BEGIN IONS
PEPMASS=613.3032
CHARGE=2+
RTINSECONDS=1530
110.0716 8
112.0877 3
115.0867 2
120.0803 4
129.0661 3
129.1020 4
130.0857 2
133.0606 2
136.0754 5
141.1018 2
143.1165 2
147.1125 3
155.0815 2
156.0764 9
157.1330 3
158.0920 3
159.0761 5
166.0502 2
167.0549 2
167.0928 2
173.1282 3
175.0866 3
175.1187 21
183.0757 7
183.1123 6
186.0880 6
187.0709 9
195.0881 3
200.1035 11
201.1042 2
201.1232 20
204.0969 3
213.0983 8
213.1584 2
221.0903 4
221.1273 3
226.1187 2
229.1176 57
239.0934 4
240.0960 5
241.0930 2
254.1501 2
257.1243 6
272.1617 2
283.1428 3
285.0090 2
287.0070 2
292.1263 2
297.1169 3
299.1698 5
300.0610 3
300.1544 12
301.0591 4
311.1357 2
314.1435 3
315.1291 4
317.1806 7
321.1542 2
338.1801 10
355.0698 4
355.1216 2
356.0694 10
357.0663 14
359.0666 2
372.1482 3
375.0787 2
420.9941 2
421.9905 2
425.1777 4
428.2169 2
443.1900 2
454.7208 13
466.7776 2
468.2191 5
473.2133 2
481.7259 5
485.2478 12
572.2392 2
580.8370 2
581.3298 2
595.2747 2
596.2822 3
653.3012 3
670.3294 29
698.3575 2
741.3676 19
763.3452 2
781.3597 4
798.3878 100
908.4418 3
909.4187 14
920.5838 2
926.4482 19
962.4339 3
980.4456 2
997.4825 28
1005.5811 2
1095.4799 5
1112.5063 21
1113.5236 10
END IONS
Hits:
#1 IDAQGAGQFYR | 0.99
Mods: none; Molecular formula: C54H80N16O17; Precursor mass error: +2.5 ppm; Intensity explained: 66%; Bond coverage: 9 of 10
Annotation:
798.3878 → y7
229.1176 → b2
670.3294 → y5
997.4825 → y9
1112.5063 → y10
175.1187 → y1
201.1232 → a2
741.3676 → y6
926.4482 → y8
909.4187 → y8-NH3
485.2478 → y3
300.1544 → b3
200.1035 → internal AQ
338.1801 → y2
187.0709 → internal DA
186.0880 → internal QG
257.1243 → internal AQG
136.0754 → immonium Y
1095.4799 → y10-NH3
159.0761 → internal DA-CO
468.2191 → y3-NH3
781.3597 → y7-NH3
315.1291 → internal DAQ
120.0803 → immonium F
283.1428 → internal FY-CO
372.1482 → internal DAQG
596.2822 → y4-NH3
653.3012 → y5-NH3
112.0877 → immonium R-NH3
314.1435 → internal QGAG
129.0661 → internal GA
158.0920 → y1-NH3
428.2169 → b4
311.1357 → internal FY
321.1542 → y2-NH3
272.1617 → a3

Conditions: Protein cleavage by trypsin. Fragmentation: HCD; instrument: Q Exactive.